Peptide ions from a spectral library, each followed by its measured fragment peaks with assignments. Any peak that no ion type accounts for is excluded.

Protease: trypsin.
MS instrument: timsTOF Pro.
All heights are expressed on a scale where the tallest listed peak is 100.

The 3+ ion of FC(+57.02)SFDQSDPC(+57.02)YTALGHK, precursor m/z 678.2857
> 235.105(2) internal-SF
> 284.171(5) y2
> 308.103(10) b2
> 308.168(2) internal-LGH
> 331.122(4) internal-DQS
> 341.189(5) y3
> 377.126(6) b3-H2O
> 395.137(7) b3
> 421.148(2) internal-PC(+57.02)Y
> 446.152(4) internal-DQSD
> 475.227(3) y8²⁺
> 478.190(2) internal-SFDQ
> 522.201(2) internal-PC(+57.02)YT
> 524.196(9) b4-H2O
> 525.312(12) y5
> 542.200(4) b4
> 608.347(4) y6-H2O
> 626.358(39) y6
> 639.223(3) b5-H2O
> 657.231(20) b5
> 771.413(6) y7-H2O
> 789.422(44) y7
> 949.450(20) y8
> 987.343(8) b8
> 1028.496(2) y9-H2O
> 1046.505(100) y9
> 1161.527(14) y10
> 1248.568(7) y11
> 1707.741(6) y15-H2O
Estimated probability: 99%

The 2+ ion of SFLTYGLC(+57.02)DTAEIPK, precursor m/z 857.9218
> 207.111(7) a2
> 235.107(13) b2
> 244.163(13) y2
> 322.138(3) internal-TYG
> 348.190(17) b3
> 357.248(9) y3
> 417.158(3) internal-DTAE
> 431.227(31) b4-H2O
> 435.222(4) internal-LTYG
> 446.169(2) internal-GLC(+57.02)D
> 448.150(2) internal-C(+57.02)DTA
> 449.237(30) b4
> 486.291(4) y4
> 557.328(6) y5
> 584.305(7) a5
> 594.290(20) b5-H2O
> 612.299(7) b5
> 641.325(4) a6
> 651.311(15) b6-H2O
> 658.373(10) y6
> 669.320(11) b6
> 731.864(4) y13-H2O²⁺
> 754.410(5) a7
> 764.395(9) b7-H2O
> 773.400(17) y7
> 782.403(7) b7
> 915.418(3) y8-H2O
> 924.429(3) b8-H2O
> 942.438(2) b8
> 1046.515(25) y9
> 1085.522(4) y10-H2O
> 1103.536(100) y10
> 1266.598(75) y11
> 1358.587(2) b12
> 1367.648(50) y12
> 1453.667(2) b13-H2O
> 1462.719(9) y13-H2O
> 1471.675(3) b13
> 1480.729(22) y13
> 1714.837(6) p
Estimated probability: 99%